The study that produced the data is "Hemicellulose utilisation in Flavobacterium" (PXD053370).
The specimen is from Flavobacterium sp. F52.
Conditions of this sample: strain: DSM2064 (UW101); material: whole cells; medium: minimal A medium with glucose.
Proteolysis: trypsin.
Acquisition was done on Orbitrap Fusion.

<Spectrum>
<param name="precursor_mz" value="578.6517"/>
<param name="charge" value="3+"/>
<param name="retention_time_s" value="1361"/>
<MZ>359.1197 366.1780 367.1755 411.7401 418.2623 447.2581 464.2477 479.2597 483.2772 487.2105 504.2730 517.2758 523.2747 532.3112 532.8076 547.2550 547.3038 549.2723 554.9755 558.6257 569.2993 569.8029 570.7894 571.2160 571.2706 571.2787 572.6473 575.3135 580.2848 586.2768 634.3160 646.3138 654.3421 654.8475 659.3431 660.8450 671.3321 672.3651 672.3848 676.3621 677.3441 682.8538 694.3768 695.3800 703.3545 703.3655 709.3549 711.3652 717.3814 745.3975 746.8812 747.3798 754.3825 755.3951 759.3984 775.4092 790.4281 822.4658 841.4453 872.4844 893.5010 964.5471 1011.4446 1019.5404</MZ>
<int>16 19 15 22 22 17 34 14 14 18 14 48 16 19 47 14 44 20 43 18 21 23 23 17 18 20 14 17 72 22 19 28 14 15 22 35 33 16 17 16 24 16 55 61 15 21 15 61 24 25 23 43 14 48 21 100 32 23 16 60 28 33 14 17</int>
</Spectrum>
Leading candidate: ALKNEDVAAKFEVATK
Conf.: 0.99
Chemical formula: C77H128N20O25 | Explained intensity: 40% | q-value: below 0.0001
Peaks accounted for:
* 359.1197 = int(NED)
* 411.7401 = y7^2
* 418.2623 = y4
* 447.2581 = y8^2
* 487.2105 = int(KNED)
* 517.2758 = y14^3
* 532.3112 = y10^2
* 547.3038 = y5
* 554.9755 = y15^3
* 572.6473 = prec-18^3
* 654.3421 = y12^2
* 654.8475 = y12^2+i
* 671.3321 = b6
* 676.3621 = y6-18
* 677.3441 = y6-17
* 694.3768 = y6
* 711.3652 = y13^2
* 775.4092 = y14^2
* 822.4658 = y7
* 841.4453 = b8
* 893.5010 = y8
* 964.5471 = y9